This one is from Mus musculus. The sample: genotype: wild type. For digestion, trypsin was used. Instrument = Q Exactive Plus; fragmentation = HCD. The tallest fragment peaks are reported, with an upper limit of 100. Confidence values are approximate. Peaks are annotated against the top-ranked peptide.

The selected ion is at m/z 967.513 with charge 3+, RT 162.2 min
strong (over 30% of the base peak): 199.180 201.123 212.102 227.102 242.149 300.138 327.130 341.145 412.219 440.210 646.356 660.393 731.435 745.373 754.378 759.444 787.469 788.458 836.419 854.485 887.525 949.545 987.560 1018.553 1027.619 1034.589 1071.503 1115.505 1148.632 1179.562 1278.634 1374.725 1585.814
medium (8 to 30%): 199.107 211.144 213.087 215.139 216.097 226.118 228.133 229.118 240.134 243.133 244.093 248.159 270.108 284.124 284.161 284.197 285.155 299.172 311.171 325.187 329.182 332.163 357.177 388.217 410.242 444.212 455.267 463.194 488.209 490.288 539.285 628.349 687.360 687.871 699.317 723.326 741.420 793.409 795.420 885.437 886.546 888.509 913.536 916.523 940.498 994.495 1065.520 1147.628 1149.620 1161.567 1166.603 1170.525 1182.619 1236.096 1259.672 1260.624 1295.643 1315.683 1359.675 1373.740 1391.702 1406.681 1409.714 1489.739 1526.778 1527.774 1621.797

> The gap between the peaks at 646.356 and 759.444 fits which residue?
A difference of 113.088 is observed; it matches leucine or isoleucine (L/I), residue mass 113.084.

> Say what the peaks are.
y2 248.159; y4 490.288; y6 660.393; y7 731.435; y8 788.458; y9 887.525; y10 1034.589; y11 1148.632; y13 1374.725; y13²⁺ 687.871; y15 1585.814; y15²⁺ 793.409; b3 284.197; b7 646.356; b8 759.444; b10 987.560; b13 1315.683; b15 1526.778; y12-H2O 1259.672; y12-NH3 1260.624; b7-H2O 628.349; b8-H2O 741.420; a2 199.180; internal GSA 216.097; internal VGA 228.133; internal AGI 242.149; internal VGAG 285.155; internal GAGI 299.172; internal DPN 327.130; internal GSAL 329.182; internal NPE 341.145; b15 M+1 1527.774

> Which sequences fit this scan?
{"LLGFGSALLDNVDPNPENFVGAGIIQ[Deamidated]TK": "very high"}

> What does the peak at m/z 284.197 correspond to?
m/z: 284.197 | Ion: b3 | Description: the first 3 residues (LLG), charge 1+